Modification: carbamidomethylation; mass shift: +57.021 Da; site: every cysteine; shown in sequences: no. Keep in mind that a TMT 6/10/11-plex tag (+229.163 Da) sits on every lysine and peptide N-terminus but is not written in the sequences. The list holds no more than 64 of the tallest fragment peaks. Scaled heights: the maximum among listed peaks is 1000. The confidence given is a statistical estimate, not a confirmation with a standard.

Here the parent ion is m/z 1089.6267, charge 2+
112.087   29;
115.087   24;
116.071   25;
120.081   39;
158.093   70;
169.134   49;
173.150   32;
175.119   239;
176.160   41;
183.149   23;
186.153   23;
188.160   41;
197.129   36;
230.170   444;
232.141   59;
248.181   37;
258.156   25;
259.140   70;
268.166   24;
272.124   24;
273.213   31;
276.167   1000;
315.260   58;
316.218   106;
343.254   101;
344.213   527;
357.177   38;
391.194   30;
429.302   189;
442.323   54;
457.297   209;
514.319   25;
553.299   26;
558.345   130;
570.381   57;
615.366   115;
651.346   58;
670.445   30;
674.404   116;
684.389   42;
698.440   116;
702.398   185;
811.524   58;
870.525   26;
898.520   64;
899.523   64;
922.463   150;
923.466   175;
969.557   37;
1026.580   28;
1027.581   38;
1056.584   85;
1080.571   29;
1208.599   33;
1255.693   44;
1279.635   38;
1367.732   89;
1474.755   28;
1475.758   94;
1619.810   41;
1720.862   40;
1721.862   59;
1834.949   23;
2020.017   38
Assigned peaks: 112.087 = R-NH3 immonium | 120.081 = F immonium | 158.093 = y1-NH3 | 175.119 = y1 | 230.170 = tag ion | 315.260 = a1 | 343.254 = b1 | 442.323 = b2 | 570.381 = b3 | 670.445 = a4 | 698.440 = b4 | 811.524 = b5 | 1056.584 = y9 | 1367.732 = y12
Likeliest peptide: IVQQIPVDQPIIFAPDR
Reliability: high, 90%
Other contenders: nothing close
Mods: only the fixed ones; Share of listed intensity explained: 25%; Bonds covered: 7 of 16; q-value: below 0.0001; Source protein: Quinolinate synthase (nadA, Q9L790); Protein's organism: Synechococcus elongatus; Neutral mass: 2177.239 Da
Likely interfering peptide: NITGSPVAGLDAAELFDTR, 2+, precursor 1088.58. Ions: 276.167 = y2 | 391.194 = y3 | 457.297 = b2 | 558.345 = b3 | 615.366 = b4 | 651.346 = y5 | 702.398 = b5 | 898.520 = b7 | 922.463 = y8 | 969.557 = b8 | 1026.580 = b9 | 1474.755 = y14

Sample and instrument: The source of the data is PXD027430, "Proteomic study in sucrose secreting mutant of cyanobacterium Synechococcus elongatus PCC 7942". Sample: Synechococcus elongatus PCC 7942 = FACHB-805. Conditions of this sample: strain: PCC 7942. The sample was digested using trypsin. Data were collected on Q Exactive HF.